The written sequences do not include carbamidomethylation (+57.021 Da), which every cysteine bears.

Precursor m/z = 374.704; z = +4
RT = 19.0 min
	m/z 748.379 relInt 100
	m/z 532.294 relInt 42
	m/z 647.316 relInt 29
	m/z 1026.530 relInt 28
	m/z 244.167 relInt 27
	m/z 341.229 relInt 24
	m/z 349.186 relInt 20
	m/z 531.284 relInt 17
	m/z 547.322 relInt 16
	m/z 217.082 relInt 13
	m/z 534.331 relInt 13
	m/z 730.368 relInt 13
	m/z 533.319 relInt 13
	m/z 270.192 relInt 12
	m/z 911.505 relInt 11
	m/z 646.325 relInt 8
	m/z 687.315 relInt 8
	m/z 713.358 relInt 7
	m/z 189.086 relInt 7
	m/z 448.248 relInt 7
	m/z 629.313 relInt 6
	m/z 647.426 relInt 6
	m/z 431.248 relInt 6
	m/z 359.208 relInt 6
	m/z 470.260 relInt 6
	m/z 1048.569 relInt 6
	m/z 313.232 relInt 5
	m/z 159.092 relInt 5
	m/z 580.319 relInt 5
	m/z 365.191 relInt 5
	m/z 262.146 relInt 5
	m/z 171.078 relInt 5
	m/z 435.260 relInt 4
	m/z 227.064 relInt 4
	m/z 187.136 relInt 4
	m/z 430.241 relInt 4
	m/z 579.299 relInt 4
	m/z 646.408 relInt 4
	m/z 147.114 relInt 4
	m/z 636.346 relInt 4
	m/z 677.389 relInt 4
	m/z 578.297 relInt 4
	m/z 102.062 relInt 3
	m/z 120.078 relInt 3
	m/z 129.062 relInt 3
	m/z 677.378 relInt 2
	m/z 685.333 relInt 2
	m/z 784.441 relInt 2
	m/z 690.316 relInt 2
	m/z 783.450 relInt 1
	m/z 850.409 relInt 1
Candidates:
1. RLAEDGAHVVVSSR (99%)
Mods: none
Elemental formula: C62H106N22O21
Intensity explained: 31%
Cleavages seen: 10 of 13
Precursor neutral mass: 1494.787 Da
Labelled peaks:
	m/z 748.379 relInt 100 annotation unassigned
	m/z 532.294 relInt 42 annotation unassigned
	m/z 647.316 relInt 29 annotation unassigned
	m/z 1026.530 relInt 28 annotation y10
	m/z 244.167 relInt 27 annotation unassigned
	m/z 341.229 relInt 24 annotation b3
	m/z 349.186 relInt 20 annotation y3
	m/z 531.284 relInt 17 annotation unassigned
	m/z 547.322 relInt 16 annotation y5
	m/z 217.082 relInt 13 annotation unassigned
	m/z 534.331 relInt 13 annotation unassigned
	m/z 730.368 relInt 13 annotation unassigned
	m/z 533.319 relInt 13 annotation unassigned
	m/z 270.192 relInt 12 annotation b2
	m/z 911.505 relInt 11 annotation y9
	m/z 646.325 relInt 8 annotation unassigned
	m/z 687.315 relInt 8 annotation unassigned
	m/z 713.358 relInt 7 annotation b7
	m/z 189.086 relInt 7 annotation unassigned
	m/z 448.248 relInt 7 annotation y4
	m/z 629.313 relInt 6 annotation unassigned
	m/z 647.426 relInt 6 annotation unassigned
	m/z 431.248 relInt 6 annotation unassigned
	m/z 359.208 relInt 6 annotation unassigned
	m/z 470.260 relInt 6 annotation b4
	m/z 1048.569 relInt 6 annotation b10
	m/z 313.232 relInt 5 annotation a3
	m/z 159.092 relInt 5 annotation unassigned
	m/z 580.319 relInt 5 annotation unassigned
	m/z 365.191 relInt 5 annotation int(GAHV)
	m/z 262.146 relInt 5 annotation y2
	m/z 171.078 relInt 5 annotation unassigned
	m/z 435.260 relInt 4 annotation unassigned
	m/z 227.064 relInt 4 annotation unassigned
	m/z 187.136 relInt 4 annotation unassigned
	m/z 430.241 relInt 4 annotation y4-18
	m/z 579.299 relInt 4 annotation unassigned
	m/z 646.408 relInt 4 annotation y6
	m/z 147.114 relInt 4 annotation unassigned
	m/z 636.346 relInt 4 annotation unassigned
	m/z 677.389 relInt 4 annotation unassigned
	m/z 578.297 relInt 4 annotation y11^2
	m/z 102.062 relInt 3 annotation unassigned
	m/z 120.078 relInt 3 annotation unassigned
	m/z 129.062 relInt 3 annotation unassigned
	m/z 677.378 relInt 2 annotation unassigned
	m/z 685.333 relInt 2 annotation unassigned
	m/z 784.441 relInt 2 annotation unassigned
	m/z 690.316 relInt 2 annotation unassigned
	m/z 783.450 relInt 1 annotation y7
	m/z 850.409 relInt 1 annotation b8

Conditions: The protease here was trypsin.